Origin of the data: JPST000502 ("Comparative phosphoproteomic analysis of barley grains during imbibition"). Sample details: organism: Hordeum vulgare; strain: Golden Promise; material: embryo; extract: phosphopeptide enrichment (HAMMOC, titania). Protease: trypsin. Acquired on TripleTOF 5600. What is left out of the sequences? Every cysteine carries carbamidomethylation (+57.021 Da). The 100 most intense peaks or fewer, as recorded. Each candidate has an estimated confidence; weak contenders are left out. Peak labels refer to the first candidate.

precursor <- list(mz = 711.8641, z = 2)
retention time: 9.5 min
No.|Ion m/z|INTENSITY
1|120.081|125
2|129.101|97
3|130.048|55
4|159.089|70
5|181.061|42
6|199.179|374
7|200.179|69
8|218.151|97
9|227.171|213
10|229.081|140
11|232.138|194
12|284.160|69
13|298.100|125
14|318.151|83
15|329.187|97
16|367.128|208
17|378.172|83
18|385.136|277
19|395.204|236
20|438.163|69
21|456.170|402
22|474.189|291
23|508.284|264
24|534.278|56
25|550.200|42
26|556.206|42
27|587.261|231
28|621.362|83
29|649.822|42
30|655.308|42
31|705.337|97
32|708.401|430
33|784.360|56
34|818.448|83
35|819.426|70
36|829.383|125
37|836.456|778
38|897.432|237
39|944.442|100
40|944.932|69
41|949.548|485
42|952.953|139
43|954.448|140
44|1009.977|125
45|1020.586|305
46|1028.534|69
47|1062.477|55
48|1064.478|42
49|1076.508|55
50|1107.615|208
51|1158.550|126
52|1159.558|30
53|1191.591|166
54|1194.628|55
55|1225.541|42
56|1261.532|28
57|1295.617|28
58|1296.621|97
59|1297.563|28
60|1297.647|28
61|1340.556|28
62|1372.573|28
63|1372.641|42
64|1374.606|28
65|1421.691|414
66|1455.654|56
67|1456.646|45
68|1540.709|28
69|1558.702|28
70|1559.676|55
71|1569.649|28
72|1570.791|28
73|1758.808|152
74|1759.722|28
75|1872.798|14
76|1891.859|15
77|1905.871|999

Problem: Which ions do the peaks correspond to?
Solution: b2 229.081, y2 232.138, b3-H2O 298.100, y3-NH3 378.172, b4-H2O 385.136, y3 395.204, b5-H2O 456.170, b5 474.189, y4 508.284, b6 587.261, y5 621.362, y6 708.401, b8-H2O 784.360, y7-H2O 818.448, y7-NH3 819.426, y7 836.456, b9-H2O 897.432, y8 949.548, y9 1020.586, b10 1028.534, y10 1107.615, b11 1191.591, y11 1194.628

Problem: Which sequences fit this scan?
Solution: (ac)-GESSALQSILYGR
Confidence: firm, 99%